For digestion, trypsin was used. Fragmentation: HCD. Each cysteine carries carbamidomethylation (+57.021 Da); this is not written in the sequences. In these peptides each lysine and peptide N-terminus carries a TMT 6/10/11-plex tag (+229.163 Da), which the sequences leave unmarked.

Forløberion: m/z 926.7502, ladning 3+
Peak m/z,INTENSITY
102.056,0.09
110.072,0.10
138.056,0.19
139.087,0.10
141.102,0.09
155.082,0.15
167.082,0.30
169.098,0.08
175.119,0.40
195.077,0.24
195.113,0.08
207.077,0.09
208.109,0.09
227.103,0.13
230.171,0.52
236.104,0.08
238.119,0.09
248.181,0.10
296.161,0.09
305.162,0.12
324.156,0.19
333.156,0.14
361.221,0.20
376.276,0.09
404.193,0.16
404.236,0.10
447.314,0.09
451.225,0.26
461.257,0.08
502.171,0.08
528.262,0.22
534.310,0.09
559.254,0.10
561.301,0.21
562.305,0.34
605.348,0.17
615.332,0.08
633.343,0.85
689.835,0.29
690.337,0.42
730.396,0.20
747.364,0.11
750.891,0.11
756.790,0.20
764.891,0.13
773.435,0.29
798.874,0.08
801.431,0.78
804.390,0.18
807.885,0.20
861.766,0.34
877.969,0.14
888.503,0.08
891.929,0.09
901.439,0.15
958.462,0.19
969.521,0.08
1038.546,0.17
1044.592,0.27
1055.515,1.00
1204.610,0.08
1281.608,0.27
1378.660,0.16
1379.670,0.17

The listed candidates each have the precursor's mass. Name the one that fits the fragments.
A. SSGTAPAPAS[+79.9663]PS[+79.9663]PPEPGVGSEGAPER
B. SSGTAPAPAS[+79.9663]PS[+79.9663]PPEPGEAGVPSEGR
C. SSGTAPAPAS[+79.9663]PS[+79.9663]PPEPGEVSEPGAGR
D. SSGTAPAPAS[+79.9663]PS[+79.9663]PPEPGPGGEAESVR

Option D. Matched b and y ions per candidate: 16 for A, 16 for B, 16 for C and 21 for D.

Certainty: 0.99
Assignments: 175.12 is y1 | 361.22 is y3 | 561.30 is y5 | 690.34 is y6 | 747.36 is y7 | 804.39 is y8 | 901.44 is y9 | 451.23 is y9²⁺ | 958.46 is y10 | 1055.52 is y11 | 528.26 is y11²⁺ | 1281.61 is y13 | 1378.66 is y14 | 689.84 is y14²⁺ | 404.24 is b2 | 461.26 is b3 | 562.31 is b4 | 633.34 is b5 | 730.40 is b6 | 801.43 is b7 | 969.52 is b9 | 615.33 is b5-H2O | 1038.55 is b10-H3PO4 | 534.31 is a4 | 605.35 is a5 | 773.44 is a7 | 141.10 is internal-AP-CO | 155.08 is internal-PG | 169.10 is internal-AP | 195.11 is internal-PP | 227.10 is internal-PE | 324.16 is internal-PPE | 102.06 is E immonium | 230.17 is tag ion | 1379.67 is y14 isotope